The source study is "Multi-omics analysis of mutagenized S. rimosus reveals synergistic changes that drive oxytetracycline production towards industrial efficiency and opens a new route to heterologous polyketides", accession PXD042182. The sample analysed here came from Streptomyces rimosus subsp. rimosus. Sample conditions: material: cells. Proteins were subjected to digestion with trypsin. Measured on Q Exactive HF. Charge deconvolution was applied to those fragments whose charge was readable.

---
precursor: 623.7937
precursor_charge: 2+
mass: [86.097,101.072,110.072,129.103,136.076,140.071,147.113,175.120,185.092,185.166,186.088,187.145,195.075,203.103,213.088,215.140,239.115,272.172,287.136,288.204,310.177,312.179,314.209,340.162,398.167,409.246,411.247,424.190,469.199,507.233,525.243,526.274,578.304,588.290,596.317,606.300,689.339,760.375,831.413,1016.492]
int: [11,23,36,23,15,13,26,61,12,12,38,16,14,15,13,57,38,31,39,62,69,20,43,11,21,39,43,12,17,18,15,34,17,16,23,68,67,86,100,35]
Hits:
- ETGQAAYDVHR | 99%
Modified residues: none | Elemental formula: C52H79N17O19 | Calculated monoisotopic mass: 1245.5738 Da | Intensity explained: 49% | Backbone bonds with an ion: 8 of 10 | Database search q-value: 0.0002 | Residues the ladder does not order: E1-T2, G3-Q4
Identified fragments:
m/z 101.07: immonium Q
m/z 110.07: immonium H
m/z 136.08: immonium Y
m/z 175.12: y(1)
m/z 186.09: internal GQ
m/z 203.10: a(2)
m/z 213.09: b(2)-H2O
m/z 287.14: internal TGQ
m/z 312.18: y(2)
m/z 398.17: b(4)-H2O
m/z 411.25: y(3)
m/z 526.27: y(4)
m/z 689.34: y(5)
m/z 760.38: y(6)
m/z 831.41: y(7)
m/z 1016.49: y(9)